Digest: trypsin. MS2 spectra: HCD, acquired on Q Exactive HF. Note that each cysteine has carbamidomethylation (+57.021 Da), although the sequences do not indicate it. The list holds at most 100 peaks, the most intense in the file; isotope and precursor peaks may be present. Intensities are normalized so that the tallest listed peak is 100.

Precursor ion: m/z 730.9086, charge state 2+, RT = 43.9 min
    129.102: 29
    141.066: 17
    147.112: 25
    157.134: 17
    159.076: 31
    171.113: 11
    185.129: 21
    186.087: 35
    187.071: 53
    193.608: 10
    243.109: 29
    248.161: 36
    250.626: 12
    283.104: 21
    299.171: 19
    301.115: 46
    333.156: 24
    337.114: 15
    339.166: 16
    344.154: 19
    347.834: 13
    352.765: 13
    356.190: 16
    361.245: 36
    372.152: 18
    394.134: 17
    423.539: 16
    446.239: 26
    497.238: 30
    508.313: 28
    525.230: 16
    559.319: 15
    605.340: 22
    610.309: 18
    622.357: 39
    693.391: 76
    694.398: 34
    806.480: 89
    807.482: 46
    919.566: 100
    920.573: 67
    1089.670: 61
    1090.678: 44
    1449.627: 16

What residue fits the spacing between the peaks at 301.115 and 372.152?
The separation is 71.037, consistent with alanine (A) at residue mass 71.037.

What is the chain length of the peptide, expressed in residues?
Its length is 14 residues.

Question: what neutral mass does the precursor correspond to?
1459.803 Da, the result of (m/z minus 1.00728) times 2.

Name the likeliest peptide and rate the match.
GENAGLLLANFLTK (firm)

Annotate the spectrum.
y(1)-H2O 129.10, y(1) 147.11, int(LA-CO) 157.13, a(2) 159.08, int(GL) 171.11, int(LA) 185.13, int(NA) 186.09, b(2) 187.07, int(NAG) 243.11, y(2) 248.16, b(3)-H2O 283.10, int(LAN) 299.17, b(3) 301.12, int(ANF) 333.16, a(4) 344.15, y(3) 361.25, b(4) 372.15, int(LANF) 446.24, y(4) 508.31, b(6)-NH3 525.23, y(5) 622.36, y(6) 693.39, y(6) iso1 694.40, y(7) 806.48, y(7) iso1 807.48, y(8) 919.57, y(8) iso1 920.57, y(10) 1089.67, y(10) iso1 1090.68

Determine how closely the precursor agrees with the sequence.
The mass error is -0.6 ppm, as the calculated m/z is 730.9090.

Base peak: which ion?
The peak at m/z 919.566 is assigned to y(8), which represents the last 8 residues (LLANFLTK), charge 1+.